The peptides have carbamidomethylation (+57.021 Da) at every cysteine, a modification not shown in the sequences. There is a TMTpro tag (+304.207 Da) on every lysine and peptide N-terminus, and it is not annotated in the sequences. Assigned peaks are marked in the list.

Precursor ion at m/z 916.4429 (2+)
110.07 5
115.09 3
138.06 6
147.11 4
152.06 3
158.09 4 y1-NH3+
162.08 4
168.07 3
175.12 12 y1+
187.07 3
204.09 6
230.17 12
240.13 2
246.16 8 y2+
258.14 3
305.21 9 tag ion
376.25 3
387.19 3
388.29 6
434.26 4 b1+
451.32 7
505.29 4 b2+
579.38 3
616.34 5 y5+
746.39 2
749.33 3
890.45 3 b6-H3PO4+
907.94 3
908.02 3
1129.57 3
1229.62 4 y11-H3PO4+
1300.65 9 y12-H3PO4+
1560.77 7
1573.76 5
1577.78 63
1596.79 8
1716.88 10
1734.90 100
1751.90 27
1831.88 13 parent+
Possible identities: {"EATSQS[+79.9663]VEQLEAR": "45%", "EATS[+79.9663]QSVEQLEAR": "30%", "EAT[+79.9663]SQSVEQLEAR": "15%"}
Protein match: Homer protein homolog 3 (Homer3, Q9Z2X5) | Organism: Rattus norvegicus | Measured neutral mass: 1830.871 Da

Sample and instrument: The sample derives from Rattus norvegicus. Recorded for this sample: material: hippocampus; time: young adult (8 weeks old at start); extract: phosphopeptide enrichment; tmt mix: ethanol gavage and water gavage rats; fraction: 3. Proteolytic enzyme: trypsin. Instrument: Q Exactive HF.